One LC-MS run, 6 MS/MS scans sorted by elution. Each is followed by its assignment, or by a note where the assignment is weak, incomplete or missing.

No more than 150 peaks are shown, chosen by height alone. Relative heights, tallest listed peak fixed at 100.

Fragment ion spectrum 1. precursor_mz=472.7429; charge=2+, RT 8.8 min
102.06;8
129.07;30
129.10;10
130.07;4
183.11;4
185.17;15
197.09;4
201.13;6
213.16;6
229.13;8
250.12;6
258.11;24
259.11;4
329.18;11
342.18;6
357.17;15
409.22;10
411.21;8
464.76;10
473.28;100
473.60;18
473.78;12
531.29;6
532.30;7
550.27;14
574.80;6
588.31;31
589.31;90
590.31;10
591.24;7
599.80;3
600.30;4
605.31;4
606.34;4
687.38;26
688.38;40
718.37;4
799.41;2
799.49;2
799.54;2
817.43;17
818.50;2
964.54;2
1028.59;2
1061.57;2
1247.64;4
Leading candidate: GAEVGDQLR
How sure: high
Assignments:
mz,ion
129.07,b2
258.11,b3
259.11,b3 iso1
357.17,b4
531.29,y4
588.31,y5
687.38,y6
799.41,y7-NH3

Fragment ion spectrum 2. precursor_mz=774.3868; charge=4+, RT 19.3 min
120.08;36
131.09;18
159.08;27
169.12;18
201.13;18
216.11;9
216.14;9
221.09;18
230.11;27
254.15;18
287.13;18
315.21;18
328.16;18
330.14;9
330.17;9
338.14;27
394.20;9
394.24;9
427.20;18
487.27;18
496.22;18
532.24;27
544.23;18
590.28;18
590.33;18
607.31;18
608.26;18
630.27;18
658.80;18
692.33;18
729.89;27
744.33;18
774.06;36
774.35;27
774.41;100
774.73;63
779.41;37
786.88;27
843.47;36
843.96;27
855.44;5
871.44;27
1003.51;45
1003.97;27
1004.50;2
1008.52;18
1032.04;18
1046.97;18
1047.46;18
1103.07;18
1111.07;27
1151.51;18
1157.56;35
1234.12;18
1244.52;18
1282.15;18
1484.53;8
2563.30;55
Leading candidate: SAAGSSAPGSTGTETFQVEVIGVKDREQASK
How sure: low
Assignments:
mz,ion
120.08,immonium F
159.08,b2
216.14,y2-H2O
532.24,b7
729.89,y13 2+
843.47,y15 2+
1032.04,y18 2+
1111.07,y20 2+
1244.52,b15-H2O
1282.15,y24 2+
2563.30,y24

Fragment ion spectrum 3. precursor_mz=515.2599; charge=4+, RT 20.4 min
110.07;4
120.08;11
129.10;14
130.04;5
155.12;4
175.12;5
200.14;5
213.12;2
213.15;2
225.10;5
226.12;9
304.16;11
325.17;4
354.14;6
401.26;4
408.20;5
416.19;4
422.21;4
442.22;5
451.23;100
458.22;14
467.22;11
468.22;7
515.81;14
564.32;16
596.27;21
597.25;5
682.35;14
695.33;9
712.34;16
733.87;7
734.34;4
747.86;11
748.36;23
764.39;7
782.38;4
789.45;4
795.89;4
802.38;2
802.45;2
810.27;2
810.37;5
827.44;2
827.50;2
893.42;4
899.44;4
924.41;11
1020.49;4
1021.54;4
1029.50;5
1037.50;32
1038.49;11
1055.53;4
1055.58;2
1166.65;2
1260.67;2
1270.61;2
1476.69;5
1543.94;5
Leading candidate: SHEIEVDNIKEEAIFER
How sure: high
Assignments:
mz,ion
110.07,immonium H
120.08,immonium F
175.12,y1
225.10,b2
226.12,y3 2+
304.16,y2
354.14,b3
451.23,y3
458.22,int(KEEA)
467.22,b4
468.22,b4 iso1
564.32,y4
596.27,b5
682.35,y11 2+
695.33,b6
712.34,b12 2+
747.86,b13 2+
764.39,y6
795.89,b14-NH3 2+
810.37,b7
893.42,y7
924.41,b8
1021.54,y8
1037.50,b9
1476.69,b13-H2O

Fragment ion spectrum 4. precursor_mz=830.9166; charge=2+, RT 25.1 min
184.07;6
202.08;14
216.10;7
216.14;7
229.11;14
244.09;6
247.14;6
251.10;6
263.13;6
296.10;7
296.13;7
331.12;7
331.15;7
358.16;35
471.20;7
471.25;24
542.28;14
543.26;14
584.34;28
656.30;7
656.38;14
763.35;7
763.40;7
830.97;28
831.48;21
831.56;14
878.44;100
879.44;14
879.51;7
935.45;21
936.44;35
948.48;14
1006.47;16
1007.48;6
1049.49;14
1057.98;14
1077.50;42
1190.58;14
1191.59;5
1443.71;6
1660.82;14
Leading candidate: DLEILAAGDSTEIGEK
How sure: fairly high
Assignments:
mz,ion
229.11,b2
244.09,int(AGD)
358.16,b3
471.25,b4
584.34,b5
935.45,y9
1006.47,y10
1007.48,y10 iso1
1077.50,y11
1190.58,y12
1191.59,y12 iso1

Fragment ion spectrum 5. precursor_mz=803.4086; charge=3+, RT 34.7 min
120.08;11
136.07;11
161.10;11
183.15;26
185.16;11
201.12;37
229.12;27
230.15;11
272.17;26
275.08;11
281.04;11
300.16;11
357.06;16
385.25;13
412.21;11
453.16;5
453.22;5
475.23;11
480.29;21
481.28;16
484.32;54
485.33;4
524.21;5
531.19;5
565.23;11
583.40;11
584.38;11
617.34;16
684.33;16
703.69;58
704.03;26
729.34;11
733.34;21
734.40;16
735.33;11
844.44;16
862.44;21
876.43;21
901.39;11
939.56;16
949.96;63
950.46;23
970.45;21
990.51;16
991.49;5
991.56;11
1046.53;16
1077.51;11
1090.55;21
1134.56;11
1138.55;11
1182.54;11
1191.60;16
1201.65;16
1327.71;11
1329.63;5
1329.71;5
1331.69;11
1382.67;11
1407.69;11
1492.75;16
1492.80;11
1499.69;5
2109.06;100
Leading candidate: DLAPLFSEEELYRIDHYLGK
How sure: fairly high
Assignments:
mz,ion
120.08,immonium F
136.07,immonium Y
201.12,a2
229.12,b2
480.29,y4
617.34,y5
703.69,y17 3+
876.43,y14 2+
949.96,y15 2+
950.46,y15 2+ iso1
1046.53,y17-NH3 2+
1090.55,y18 2+
2109.06,y17

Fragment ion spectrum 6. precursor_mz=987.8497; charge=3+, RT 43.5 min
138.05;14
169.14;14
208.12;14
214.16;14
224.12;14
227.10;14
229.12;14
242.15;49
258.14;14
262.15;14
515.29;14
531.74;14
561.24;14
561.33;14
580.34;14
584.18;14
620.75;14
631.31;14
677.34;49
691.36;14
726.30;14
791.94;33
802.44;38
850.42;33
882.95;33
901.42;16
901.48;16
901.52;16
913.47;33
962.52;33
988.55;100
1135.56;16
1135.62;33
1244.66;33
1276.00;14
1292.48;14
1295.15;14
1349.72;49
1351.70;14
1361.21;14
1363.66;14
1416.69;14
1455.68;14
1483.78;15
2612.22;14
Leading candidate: QILGGNEGIDFKNPETIFSVIDQLASR
How sure: fairly high
Assignments:
mz,ion
214.16,a2
242.15,b2
262.15,y2
802.44,y7
901.52,y8
1135.62,y10
1295.15,y24-H2O 2+
1349.72,y12
1351.70,y25-H2O 2+
1483.78,b14

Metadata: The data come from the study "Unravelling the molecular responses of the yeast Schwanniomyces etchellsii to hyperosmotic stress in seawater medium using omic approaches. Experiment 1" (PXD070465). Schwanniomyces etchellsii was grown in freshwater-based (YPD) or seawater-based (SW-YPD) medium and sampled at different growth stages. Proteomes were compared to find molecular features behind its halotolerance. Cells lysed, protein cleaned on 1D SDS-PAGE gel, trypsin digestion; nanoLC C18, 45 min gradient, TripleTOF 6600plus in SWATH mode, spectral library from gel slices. The sample: organism: Schwanniomyces etchellsii; strain: CECT 11406; material: yeast cells. Digestion protease: trypsin. Instrument of acquisition: TripleTOF 6600+.